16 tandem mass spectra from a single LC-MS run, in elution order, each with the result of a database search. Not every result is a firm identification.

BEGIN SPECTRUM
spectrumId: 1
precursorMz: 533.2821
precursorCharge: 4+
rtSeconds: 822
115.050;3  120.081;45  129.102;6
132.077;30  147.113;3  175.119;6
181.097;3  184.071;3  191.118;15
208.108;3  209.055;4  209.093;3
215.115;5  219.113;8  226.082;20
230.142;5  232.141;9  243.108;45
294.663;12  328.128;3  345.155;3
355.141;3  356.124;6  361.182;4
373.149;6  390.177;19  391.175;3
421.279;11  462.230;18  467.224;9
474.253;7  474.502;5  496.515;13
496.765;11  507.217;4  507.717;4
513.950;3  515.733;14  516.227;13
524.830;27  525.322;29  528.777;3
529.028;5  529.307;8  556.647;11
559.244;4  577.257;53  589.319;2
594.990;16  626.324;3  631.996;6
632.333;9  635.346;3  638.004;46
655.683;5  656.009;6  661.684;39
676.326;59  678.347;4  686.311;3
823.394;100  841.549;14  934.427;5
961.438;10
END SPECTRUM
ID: FAEDKNRPDLKLDEAGRR (prob. 0.99)
Protein match: L-fucose isomerase (fucI, B2UN39)
Protein positions: 239-256
Order not fixed by the main ion series: N6-R7, P8-D9, L10-D13, A15-R17
Peak annotations:
m/z 120.081: imm. F
m/z 175.119: y1
m/z 191.118: a2
m/z 219.113: b2
m/z 230.142: y4²⁺
m/z 294.663: y5²⁺
m/z 496.515: y17⁴⁺
m/z 496.765: y17⁴⁺ 13C
m/z 513.950: y13³⁺
m/z 528.777: parent-H2O⁴⁺
m/z 529.028: parent-NH3⁴⁺
m/z 529.307: y9²⁺
m/z 556.647: y14³⁺
m/z 594.990: y15³⁺
m/z 635.346: y11²⁺
m/z 638.004: y16³⁺
m/z 661.684: y17³⁺
Probable second peptide in the scan: NQFVDTEGR/2 at m/z 533.25, with y2 232.141, b2 243.108, y3 361.182, b3 390.177, y4 462.230, y5 577.257, y6 676.326, y7 823.394

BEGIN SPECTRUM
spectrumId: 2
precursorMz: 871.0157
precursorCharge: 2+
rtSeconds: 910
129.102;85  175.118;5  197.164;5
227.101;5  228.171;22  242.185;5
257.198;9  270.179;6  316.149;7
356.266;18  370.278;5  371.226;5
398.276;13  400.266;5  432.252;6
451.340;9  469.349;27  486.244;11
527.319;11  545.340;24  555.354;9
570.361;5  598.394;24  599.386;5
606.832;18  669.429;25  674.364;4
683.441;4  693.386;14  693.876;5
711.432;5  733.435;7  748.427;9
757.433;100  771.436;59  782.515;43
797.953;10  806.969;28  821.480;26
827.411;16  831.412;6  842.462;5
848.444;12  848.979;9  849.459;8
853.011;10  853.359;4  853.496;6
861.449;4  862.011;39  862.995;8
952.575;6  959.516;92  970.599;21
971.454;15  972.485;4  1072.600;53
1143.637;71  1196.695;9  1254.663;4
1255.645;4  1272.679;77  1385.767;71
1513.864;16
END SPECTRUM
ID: VKKLEALSTPELREK (prob. 0.99)
Protein match: Carbamoyl phosphate synthase large chain (carB, B2UPH5)
Protein positions: 409-423
Order not fixed by the main ion series: S8-T9, P10-E11, E14-K15
Peak annotations:
m/z 129.102: y1-H2O
m/z 227.101: int(PE)
m/z 228.171: b2
m/z 242.185: int(KL)
m/z 257.198: int(KK)
m/z 356.266: b3
m/z 370.278: int(KKL)
m/z 371.226: int(KLE)
m/z 432.252: y3
m/z 451.340: b4-H2O
m/z 469.349: b4
m/z 545.340: y4
m/z 598.394: b5
m/z 669.429: b6
m/z 693.386: y12²⁺
m/z 733.435: b13²⁺
m/z 748.427: y13-H2O²⁺
m/z 757.433: y13²⁺
m/z 771.436: y6
m/z 782.515: b7
m/z 821.480: y14²⁺
m/z 862.011: parent-H2O²⁺
m/z 952.575: b9-H2O
m/z 959.516: y8
m/z 970.599: b9
m/z 1072.600: y9
m/z 1143.637: y10
m/z 1196.695: b11
m/z 1254.663: y11-H2O
m/z 1255.645: y11-NH3
m/z 1272.679: y11
m/z 1385.767: y12
m/z 1513.864: y13

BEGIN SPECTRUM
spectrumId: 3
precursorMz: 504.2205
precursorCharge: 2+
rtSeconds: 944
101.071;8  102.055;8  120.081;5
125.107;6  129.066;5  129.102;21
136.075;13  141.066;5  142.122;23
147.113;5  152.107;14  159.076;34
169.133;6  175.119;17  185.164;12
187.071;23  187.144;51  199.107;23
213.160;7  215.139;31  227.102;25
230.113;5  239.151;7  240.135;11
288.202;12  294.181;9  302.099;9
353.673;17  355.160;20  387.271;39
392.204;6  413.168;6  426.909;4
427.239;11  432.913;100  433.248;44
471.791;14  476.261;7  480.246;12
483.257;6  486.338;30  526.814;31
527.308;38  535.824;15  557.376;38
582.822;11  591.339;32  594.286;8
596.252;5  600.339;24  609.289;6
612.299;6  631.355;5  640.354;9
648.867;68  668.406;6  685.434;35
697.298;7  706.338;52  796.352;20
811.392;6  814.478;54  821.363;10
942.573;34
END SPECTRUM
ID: DADPEGEFK (prob. 0.90)
Protein match: Large ribosomal subunit assembly factor BipA (bipA, B2UQ24)
Protein positions: 202-210
Order not fixed by the main ion series: D1-A2, G6-E7
Peak annotations:
m/z 102.055: imm. E
m/z 120.081: imm. F
m/z 129.102: y1-H2O
m/z 147.113: y1
m/z 159.076: a2
m/z 187.071: b2
m/z 294.181: y2
m/z 302.099: b3
m/z 353.673: y6²⁺
m/z 480.246: y4
m/z 609.289: y5
m/z 706.338: y6
m/z 821.363: y7

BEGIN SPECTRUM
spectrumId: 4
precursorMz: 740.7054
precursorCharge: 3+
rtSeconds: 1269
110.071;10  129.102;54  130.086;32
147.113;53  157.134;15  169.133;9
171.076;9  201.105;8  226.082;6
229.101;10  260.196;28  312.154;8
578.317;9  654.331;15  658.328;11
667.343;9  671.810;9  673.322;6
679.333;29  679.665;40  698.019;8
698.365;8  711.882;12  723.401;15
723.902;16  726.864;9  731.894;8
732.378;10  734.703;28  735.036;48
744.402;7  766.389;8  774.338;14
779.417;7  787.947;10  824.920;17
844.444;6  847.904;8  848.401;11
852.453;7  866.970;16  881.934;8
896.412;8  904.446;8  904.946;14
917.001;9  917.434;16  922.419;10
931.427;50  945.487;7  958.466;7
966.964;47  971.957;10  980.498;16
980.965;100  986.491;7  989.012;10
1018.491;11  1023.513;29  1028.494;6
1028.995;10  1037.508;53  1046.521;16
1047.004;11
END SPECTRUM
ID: ENSWEAPSRERPYSTAVLK (prob. 0.90)
Protein match: Cytochrome B561 (Amuc_2130, B2UPR1)
Protein positions: 66-84
Order not fixed by the main ion series: E1-N2, A6-R11, P12-A16
Peak annotations:
m/z 129.102: y1-H2O
m/z 130.086: y1-NH3
m/z 147.113: y1
m/z 226.082: b2-H2O
m/z 260.196: y2
m/z 671.810: b11²⁺
m/z 734.703: parent-H2O³⁺
m/z 735.036: parent-NH3³⁺
m/z 779.417: y14-NH3²⁺
m/z 787.947: y14²⁺
m/z 852.453: y15²⁺
m/z 922.419: b16-H2O²⁺
m/z 931.427: b16²⁺
m/z 945.487: y16²⁺
m/z 971.957: b17-H2O²⁺
m/z 980.498: y17-NH3²⁺
m/z 980.965: b17²⁺
m/z 989.012: y17²⁺
m/z 1028.494: b18-H2O²⁺
m/z 1028.995: b18-NH3²⁺
m/z 1037.508: b18²⁺

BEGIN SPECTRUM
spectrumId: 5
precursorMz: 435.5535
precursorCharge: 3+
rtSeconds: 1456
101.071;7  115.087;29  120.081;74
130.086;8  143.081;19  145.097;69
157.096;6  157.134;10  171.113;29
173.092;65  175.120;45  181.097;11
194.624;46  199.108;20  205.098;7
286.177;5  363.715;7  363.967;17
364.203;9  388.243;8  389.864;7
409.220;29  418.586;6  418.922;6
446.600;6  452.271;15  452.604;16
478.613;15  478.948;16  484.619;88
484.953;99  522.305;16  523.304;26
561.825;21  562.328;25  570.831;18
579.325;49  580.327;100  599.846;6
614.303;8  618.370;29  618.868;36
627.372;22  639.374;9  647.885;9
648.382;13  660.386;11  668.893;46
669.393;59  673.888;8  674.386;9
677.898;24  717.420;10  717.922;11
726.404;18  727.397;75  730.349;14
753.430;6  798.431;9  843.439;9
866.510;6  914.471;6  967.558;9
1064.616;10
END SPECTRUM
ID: TTTSALCAHLMR (prob. 0.90)
Protein match: Multifunctional fusion protein (murB, B2UPW2)
Protein positions: 127-138
Order not fixed by the main ion series: T1-S4, C7-M11
Peak annotations:
m/z 175.120: y1
m/z 730.349: y6
m/z 843.439: y7
m/z 914.471: y8

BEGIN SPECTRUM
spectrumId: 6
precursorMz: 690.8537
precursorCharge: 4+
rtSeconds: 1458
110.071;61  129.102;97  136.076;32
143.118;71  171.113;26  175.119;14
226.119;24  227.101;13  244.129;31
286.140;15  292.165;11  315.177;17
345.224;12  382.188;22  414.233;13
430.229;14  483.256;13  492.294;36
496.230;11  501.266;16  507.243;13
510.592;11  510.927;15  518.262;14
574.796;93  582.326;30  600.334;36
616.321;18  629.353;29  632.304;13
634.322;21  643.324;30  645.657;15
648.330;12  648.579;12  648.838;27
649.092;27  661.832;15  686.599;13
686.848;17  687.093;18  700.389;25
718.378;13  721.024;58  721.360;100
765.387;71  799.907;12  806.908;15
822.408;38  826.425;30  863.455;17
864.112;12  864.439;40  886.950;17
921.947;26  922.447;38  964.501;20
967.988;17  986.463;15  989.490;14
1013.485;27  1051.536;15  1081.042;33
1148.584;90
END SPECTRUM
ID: AVDKSVPEYKNPFHPSTYAHFVAR (prob. 0.99)
Protein match: ErfK/YbiS/YcfS/YnhG family protein (Amuc_0820, B2UQB8)
Protein positions: 35-58
Order not fixed by the main ion series: A1-V2, P7-E8, P12-F13, V22-A23
Peak annotations:
m/z 110.071: imm. H
m/z 136.076: imm. Y
m/z 143.118: a2
m/z 171.113: b2
m/z 175.119: y1
m/z 227.101: int(PE)
m/z 244.129: int(DK)
m/z 286.140: b3
m/z 292.165: int(YK)
m/z 315.177: y5²⁺
m/z 345.224: y3
m/z 382.188: int(PFH)
m/z 414.233: b4
m/z 430.229: int(VDKS)
m/z 483.256: b5-H2O
m/z 492.294: y4
m/z 496.230: int(NPFH)
m/z 501.266: b5
m/z 510.592: y13³⁺
m/z 510.927: y13³⁺ 13C
m/z 518.262: int(PEYK)
m/z 574.796: y10²⁺
m/z 582.326: b6-H2O
m/z 600.334: b6
m/z 616.321: b11²⁺
m/z 629.353: y5
m/z 632.304: int(PEYKN)
m/z 634.322: y11-H2O²⁺
m/z 643.324: y11²⁺
m/z 645.657: y16³⁺
m/z 648.330: y22⁴⁺
m/z 648.579: y22⁴⁺ 13C
m/z 686.599: parent-NH3⁴⁺
m/z 686.848: parent-NH3⁴⁺ 13C
m/z 687.093: parent-NH3⁴⁺ 13C2
m/z 700.389: y6
m/z 721.024: y18³⁺
m/z 721.360: y18³⁺ 13C
m/z 765.387: y13²⁺
m/z 806.908: b14²⁺
m/z 822.408: y14²⁺
m/z 826.425: b8
m/z 863.455: y7
m/z 964.501: y8
m/z 967.988: y16²⁺
m/z 989.490: b9
m/z 1051.536: y9
m/z 1081.042: y18²⁺
m/z 1148.584: y10

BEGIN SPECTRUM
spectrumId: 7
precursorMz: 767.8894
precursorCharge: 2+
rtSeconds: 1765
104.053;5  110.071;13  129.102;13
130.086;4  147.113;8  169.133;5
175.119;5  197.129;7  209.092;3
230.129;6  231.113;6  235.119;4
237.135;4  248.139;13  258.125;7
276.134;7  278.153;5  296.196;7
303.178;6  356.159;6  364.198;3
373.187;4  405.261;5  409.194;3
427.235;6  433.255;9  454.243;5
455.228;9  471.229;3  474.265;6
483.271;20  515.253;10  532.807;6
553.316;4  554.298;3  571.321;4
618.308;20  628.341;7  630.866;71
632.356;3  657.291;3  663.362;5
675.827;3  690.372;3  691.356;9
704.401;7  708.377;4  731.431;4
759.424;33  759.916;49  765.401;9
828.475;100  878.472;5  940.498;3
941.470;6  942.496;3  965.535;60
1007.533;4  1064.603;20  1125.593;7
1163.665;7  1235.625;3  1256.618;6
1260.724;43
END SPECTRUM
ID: IADPMELHLPDAGR (prob. 0.90)
Protein match: DUF58 domain-containing protein (Amuc_1780, B2UMP2)
Protein positions: 210-223
Order not fixed by the main ion series: I1-A2, P4-M5, P10-D11, A12-G13
Peak annotations:
m/z 104.053: imm. M
m/z 110.071: imm. H
m/z 175.119: y1
m/z 303.178: y3
m/z 515.253: y5
m/z 618.308: y11²⁺
m/z 628.341: y6
m/z 657.291: b6
m/z 675.827: y12²⁺
m/z 765.401: y7
m/z 1007.533: y9
m/z 1235.625: y11
Probable second peptide in the scan: QFPVVHPVCAVALR/2 at m/z 768.43, with b2 276.134, b3 373.187, b5 571.321, y6 632.356, y8 828.475, y9 965.535, y10 1064.603, y11 1163.665, y12 1260.724

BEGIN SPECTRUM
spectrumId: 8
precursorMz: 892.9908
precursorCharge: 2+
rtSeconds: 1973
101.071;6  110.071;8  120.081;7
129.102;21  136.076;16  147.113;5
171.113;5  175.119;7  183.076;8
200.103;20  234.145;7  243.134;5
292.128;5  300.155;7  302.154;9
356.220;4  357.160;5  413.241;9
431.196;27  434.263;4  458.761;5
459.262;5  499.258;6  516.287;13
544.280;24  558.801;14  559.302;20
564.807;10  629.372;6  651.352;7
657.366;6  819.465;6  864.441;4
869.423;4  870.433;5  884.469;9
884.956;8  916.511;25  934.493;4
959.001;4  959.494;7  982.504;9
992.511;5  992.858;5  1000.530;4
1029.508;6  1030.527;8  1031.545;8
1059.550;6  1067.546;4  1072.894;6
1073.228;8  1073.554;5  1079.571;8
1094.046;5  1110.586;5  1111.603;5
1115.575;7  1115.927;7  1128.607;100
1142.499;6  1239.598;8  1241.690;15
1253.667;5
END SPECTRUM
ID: MGIEILPPDVNKSMLK (prob. 0.99)
Protein match: DNA polymerase III subunit alpha (Amuc_0374, B2UNA1)
Protein positions: 820-835
Order not fixed by the main ion series: M1-I3, V10-L15
Peak annotations:
m/z 129.102: y1-H2O
m/z 147.113: y1
m/z 300.155: int(GIE)
m/z 302.154: b3
m/z 356.220: int(IEI)
m/z 413.241: int(GIEI)
m/z 431.196: b4
m/z 516.287: y9²⁺
m/z 544.280: b5
m/z 564.807: y10²⁺
m/z 629.372: a6
m/z 657.366: b6
m/z 819.465: y7
m/z 884.469: parent-NH3²⁺
m/z 934.493: y8
m/z 1031.545: y9
m/z 1110.586: y10-H2O
m/z 1128.607: y10
m/z 1241.690: y11

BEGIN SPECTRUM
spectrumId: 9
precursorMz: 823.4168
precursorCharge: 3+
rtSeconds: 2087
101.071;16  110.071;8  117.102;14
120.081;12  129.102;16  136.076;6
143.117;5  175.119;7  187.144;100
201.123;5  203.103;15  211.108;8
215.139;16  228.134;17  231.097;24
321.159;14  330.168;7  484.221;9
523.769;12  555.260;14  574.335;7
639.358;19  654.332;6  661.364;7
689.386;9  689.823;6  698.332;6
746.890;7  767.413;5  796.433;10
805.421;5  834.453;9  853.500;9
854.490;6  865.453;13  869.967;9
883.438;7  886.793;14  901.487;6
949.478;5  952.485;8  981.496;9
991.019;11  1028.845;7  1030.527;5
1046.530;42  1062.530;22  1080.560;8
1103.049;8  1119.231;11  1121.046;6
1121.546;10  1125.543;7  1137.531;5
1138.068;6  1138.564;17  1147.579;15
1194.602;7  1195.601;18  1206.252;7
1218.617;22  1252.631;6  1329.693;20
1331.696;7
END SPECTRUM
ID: VQGGFVDFDTAIATPDAMTEVRK (prob. 0.90)
Protein match: Large ribosomal subunit protein uL1 (rplA, B2UQY5)
Protein positions: 105-127
Order not fixed by the main ion series: V1-Q2, G3-D7, F8-A11, A17-K23
Peak annotations:
m/z 101.071: imm. Q
m/z 120.081: imm. F
m/z 129.102: y1-H2O
m/z 211.108: b2-NH3
m/z 228.134: b2
m/z 330.168: int(TEV)
m/z 523.769: y9²⁺
m/z 834.453: y7
m/z 883.438: y16²⁺
m/z 949.478: y8
m/z 1046.530: y9
m/z 1121.046: y21²⁺
m/z 1121.546: y21²⁺ 13C
m/z 1137.531: b11
m/z 1147.579: y10
m/z 1218.617: y11
m/z 1331.696: y12

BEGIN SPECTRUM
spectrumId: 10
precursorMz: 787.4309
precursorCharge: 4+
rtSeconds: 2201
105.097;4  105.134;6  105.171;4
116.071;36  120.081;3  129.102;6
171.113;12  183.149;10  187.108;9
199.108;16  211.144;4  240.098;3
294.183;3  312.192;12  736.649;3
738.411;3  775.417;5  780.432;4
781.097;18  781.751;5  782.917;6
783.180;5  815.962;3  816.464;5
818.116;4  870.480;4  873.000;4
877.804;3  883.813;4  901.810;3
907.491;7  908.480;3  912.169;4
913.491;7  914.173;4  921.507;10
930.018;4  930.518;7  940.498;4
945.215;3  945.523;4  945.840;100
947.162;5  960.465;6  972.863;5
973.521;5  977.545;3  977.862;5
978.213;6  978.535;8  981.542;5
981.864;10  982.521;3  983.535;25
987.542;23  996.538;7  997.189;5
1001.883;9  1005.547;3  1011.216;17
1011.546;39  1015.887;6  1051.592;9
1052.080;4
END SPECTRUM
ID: TPLPENTRDNALGFRLILSSERPAIPTAP (prob. 0.90)
Protein match: Serine/threonine protein kinase (Amuc_0078, B2ULD4)
Protein positions: 844-872
Order not fixed by the main ion series: N6-A24, P26-T27
Peak annotations:
m/z 116.071: y1
m/z 120.081: imm. F
m/z 171.113: a2
m/z 183.149: int(PL-CO)
m/z 187.108: y2
m/z 199.108: b2
m/z 211.144: int(PL)
m/z 294.183: b3-H2O
m/z 312.192: b3
m/z 783.180: parent-NH3⁴⁺
m/z 870.480: y24³⁺
m/z 883.813: b24³⁺
m/z 913.491: y25³⁺
m/z 921.507: b25³⁺
m/z 945.840: y26³⁺
m/z 983.535: y27³⁺
m/z 987.542: b27³⁺
m/z 1011.216: b28³⁺
m/z 1011.546: b28³⁺ 13C
m/z 1015.887: y28³⁺

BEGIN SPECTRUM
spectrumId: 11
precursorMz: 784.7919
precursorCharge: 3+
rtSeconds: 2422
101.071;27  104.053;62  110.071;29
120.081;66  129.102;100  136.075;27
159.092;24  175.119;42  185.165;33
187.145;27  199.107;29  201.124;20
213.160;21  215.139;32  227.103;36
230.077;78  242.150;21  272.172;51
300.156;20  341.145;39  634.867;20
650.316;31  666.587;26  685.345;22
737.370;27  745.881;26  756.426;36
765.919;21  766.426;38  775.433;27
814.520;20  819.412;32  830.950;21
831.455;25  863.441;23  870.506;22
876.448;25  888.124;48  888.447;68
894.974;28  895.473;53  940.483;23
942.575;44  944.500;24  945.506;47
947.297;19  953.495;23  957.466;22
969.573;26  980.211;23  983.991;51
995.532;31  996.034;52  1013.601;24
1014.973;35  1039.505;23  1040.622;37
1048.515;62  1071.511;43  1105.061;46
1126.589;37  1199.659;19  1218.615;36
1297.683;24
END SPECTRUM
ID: TLLASRDIVAIDAAGAALLNKAGK (prob. 0.90)
Protein match: DUF362 domain-containing protein (Amuc_0961, B2UQQ8)
Protein positions: 231-254
Order not fixed by the main ion series: T1-L2, L3-I8, I11-D12, G15-A16, A17-K24
Peak annotations:
m/z 129.102: y1-H2O
m/z 187.145: a2
m/z 215.139: b2
m/z 634.867: b12²⁺
m/z 814.520: y8
m/z 870.506: b8
m/z 942.575: y10
m/z 969.573: b9
m/z 1013.601: y11
m/z 1040.622: b10

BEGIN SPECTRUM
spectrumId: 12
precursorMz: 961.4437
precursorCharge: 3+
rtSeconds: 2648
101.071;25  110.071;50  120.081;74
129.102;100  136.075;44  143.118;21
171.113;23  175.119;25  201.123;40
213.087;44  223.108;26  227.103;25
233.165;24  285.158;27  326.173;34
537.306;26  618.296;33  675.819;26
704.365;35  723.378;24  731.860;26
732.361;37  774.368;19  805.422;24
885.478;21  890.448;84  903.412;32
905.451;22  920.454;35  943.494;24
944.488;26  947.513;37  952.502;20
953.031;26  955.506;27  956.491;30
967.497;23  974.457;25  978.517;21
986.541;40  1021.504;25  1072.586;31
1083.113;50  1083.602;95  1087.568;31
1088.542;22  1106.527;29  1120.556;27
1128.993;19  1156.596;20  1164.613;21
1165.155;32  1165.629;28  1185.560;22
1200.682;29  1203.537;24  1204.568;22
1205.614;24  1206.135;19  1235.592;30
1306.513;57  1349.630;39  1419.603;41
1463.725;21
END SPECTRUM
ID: TARDFLTDTVDNIICDDAETTEHMR (prob. 0.90)
Order not fixed by the main ion series: T1-L6, I14-A18, T20-M24
Peak annotations:
m/z 110.071: imm. H
m/z 120.081: imm. F
m/z 175.119: y1
m/z 618.296: b11²⁺
m/z 704.365: b6
m/z 731.860: b13²⁺
m/z 732.361: b13²⁺ 13C
m/z 774.368: y6
m/z 805.422: b7
m/z 903.412: y7
m/z 920.454: b8
m/z 1021.504: b9
m/z 1120.556: b10
m/z 1235.592: b11
m/z 1349.630: b12

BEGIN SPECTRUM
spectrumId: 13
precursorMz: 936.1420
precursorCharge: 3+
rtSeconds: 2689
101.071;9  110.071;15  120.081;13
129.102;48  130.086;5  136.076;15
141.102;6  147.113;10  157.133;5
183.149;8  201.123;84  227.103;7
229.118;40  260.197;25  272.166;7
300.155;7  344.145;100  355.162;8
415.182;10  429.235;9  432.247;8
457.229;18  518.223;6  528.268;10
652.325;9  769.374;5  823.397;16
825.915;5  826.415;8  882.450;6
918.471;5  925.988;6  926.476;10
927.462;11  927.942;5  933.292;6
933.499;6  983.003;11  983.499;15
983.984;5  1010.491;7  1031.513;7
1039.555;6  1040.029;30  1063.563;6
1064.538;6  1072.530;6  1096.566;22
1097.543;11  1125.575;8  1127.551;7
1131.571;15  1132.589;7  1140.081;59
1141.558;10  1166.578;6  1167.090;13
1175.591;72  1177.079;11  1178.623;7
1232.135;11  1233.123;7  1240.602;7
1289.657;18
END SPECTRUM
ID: DIDIASLNNSLIERGMQLGNGYGDLK (prob. 0.99)
Protein match: Alanine--glyoxylate transaminase (Amuc_0703, B2UQ05)
Protein positions: 301-326
Order not fixed by the main ion series: D1-I2, E13-M16, Q17-L18, G19-N20, G21-Y22, G23-D24
Peak annotations:
m/z 101.071: imm. Q
m/z 129.102: y1-H2O
m/z 130.086: y1-NH3
m/z 136.076: imm. Y
m/z 147.113: y1
m/z 201.123: a2
m/z 229.118: b2
m/z 260.197: y2
m/z 300.155: int(DIA)
m/z 344.145: b3
m/z 429.235: a4
m/z 432.247: y4
m/z 457.229: b4
m/z 528.268: b5
m/z 652.325: y6
m/z 769.374: y14²⁺
m/z 823.397: y8
m/z 825.915: y15²⁺
m/z 826.415: y15²⁺ 13C
m/z 882.450: y16²⁺
m/z 918.471: y9-H2O
m/z 925.988: y17²⁺
m/z 927.462: b17-NH3²⁺
m/z 983.003: y18²⁺
m/z 983.499: b18-H2O²⁺
m/z 983.984: b18-NH3²⁺
m/z 1031.513: y19-NH3²⁺
m/z 1040.029: y19²⁺
m/z 1064.538: y10
m/z 1096.566: y20²⁺
m/z 1097.543: b21-H2O²⁺
m/z 1131.571: y21-NH3²⁺
m/z 1140.081: y21²⁺
m/z 1166.578: y22-H2O²⁺
m/z 1167.090: y22-NH3²⁺
m/z 1175.591: y22²⁺
m/z 1232.135: y23²⁺
m/z 1289.657: y24²⁺

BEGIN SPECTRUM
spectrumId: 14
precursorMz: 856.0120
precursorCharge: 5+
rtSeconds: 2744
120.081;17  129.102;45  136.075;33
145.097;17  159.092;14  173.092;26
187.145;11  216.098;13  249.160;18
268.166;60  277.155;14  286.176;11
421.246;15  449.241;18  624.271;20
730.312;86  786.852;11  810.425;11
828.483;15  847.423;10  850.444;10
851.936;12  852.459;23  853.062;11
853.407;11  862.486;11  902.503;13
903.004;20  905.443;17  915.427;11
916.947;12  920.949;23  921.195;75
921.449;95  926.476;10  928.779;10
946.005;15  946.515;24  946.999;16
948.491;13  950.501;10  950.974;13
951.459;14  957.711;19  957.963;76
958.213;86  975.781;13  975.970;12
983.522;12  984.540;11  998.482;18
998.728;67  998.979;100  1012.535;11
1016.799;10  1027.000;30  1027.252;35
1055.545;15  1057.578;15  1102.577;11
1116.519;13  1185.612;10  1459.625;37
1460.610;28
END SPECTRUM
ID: ATLYFPAREEDEAAGVEEAVKVASVAIPDMGEHDVMETAK (prob. 0.60)
Peak annotations:
m/z 120.081: imm. F
m/z 129.102: y1-H2O
m/z 136.075: imm. Y
m/z 145.097: a2
m/z 173.092: b2
m/z 268.166: b3-H2O
m/z 286.176: b3
m/z 421.246: a4
m/z 449.241: b4
m/z 624.271: y11²⁺
m/z 730.312: y13²⁺
m/z 786.852: y14²⁺
m/z 902.503: b8-H2O
m/z 915.427: y17²⁺
m/z 1459.625: y13

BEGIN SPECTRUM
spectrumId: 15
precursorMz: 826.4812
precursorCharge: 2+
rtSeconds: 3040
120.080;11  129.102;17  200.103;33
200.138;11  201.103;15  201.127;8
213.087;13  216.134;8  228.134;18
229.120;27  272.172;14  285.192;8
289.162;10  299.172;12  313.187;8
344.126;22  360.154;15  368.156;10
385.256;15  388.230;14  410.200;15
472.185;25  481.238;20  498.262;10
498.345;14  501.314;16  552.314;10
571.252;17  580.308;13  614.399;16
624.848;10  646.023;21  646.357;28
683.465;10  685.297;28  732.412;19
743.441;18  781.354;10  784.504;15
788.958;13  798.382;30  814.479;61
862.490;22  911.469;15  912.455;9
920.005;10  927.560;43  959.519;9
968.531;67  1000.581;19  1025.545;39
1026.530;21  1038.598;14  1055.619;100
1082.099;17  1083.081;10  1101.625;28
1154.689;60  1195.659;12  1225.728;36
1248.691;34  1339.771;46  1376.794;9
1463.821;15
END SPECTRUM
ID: GAALNAVQIAELLVNR (prob. 0.99)
Protein match: Aspartate-semialdehyde dehydrogenase (asd, B2URK5)
Protein positions: 321-336
Order not fixed by the main ion series: G1-A3, N15-R16
Peak annotations:
m/z 200.103: b3
m/z 200.138: int(LN-CO)
m/z 228.134: int(LN)
m/z 285.192: a4
m/z 289.162: y2
m/z 299.172: int(ALN)
m/z 313.187: b4
m/z 388.230: y3
m/z 410.200: b5-NH3
m/z 481.238: b6-NH3
m/z 498.262: b6
m/z 501.314: y4
m/z 580.308: b7-NH3
m/z 614.399: y5
m/z 743.441: y6
m/z 788.958: y15-H2O²⁺
m/z 814.479: y7
m/z 927.560: y8
m/z 1038.598: y9-NH3
m/z 1055.619: y9
m/z 1154.689: y10
m/z 1225.728: y11
m/z 1339.771: y12
Probable second peptide in the scan: LDIPMDQVNLLNPDFLSKFTSETGKILPR/4 at m/z 826.19, with b2 229.120, y2 272.172, y3 385.256, y7 784.504, b8 912.455, y9 1000.581, y10 1101.625, y11 1248.691, y12 1376.794, y13 1463.821

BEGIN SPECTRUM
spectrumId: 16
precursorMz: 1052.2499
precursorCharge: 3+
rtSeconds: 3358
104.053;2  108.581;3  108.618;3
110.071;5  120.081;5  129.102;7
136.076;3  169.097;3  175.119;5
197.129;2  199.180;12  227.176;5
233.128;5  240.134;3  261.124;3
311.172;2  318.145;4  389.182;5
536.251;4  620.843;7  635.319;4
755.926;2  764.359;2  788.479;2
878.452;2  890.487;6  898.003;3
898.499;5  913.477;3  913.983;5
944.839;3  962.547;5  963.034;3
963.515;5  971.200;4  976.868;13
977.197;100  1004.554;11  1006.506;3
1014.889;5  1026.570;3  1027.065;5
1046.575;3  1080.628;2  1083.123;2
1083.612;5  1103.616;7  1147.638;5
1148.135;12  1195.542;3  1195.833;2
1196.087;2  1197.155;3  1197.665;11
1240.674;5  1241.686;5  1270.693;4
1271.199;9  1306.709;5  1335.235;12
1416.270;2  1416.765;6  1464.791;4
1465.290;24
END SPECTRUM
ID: LLPYGAFVELEKGVEGLVHVSELSWVKR (prob. 0.90)
Protein match: 30S ribosomal protein S1 (Amuc_0247, B2UME1)
Protein positions: 281-308
Order not fixed by the main ion series: Y4-A6, E11-K12, G13-V18, S21-E22, L23-K27
Peak annotations:
m/z 110.071: imm. H
m/z 120.081: imm. F
m/z 136.076: imm. Y
m/z 175.119: y1
m/z 199.180: a2
m/z 227.176: b2
m/z 318.145: int(PYG)
m/z 389.182: int(PYGA)
m/z 536.251: int(PYGAF)
m/z 620.843: y10²⁺
m/z 635.319: int(PYGAFV)
m/z 788.479: y6
m/z 898.003: y16²⁺
m/z 898.499: y16²⁺ 13C
m/z 1004.554: y8
m/z 1026.570: b19²⁺
m/z 1027.065: b19²⁺ 13C
m/z 1046.575: parent-NH3³⁺
m/z 1083.123: y19²⁺
m/z 1103.616: b10
m/z 1147.638: y20²⁺
m/z 1197.155: y21²⁺
m/z 1240.674: y10
m/z 1241.686: y10 13C
m/z 1270.693: y22²⁺
m/z 1271.199: y22²⁺ 13C
m/z 1416.270: y25²⁺
m/z 1416.765: y25²⁺ 13C
m/z 1464.791: y26²⁺

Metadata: Species: Akkermansia muciniphila ATCC BAA-835. Sample details: strain: MucT (ATCC BAA-835); material: cells; medium: basal medium; treatment: vehicle control; time: 21 h. enzyme=trypsin. Data were collected with HCD fragmentation on Orbitrap Exploris 480.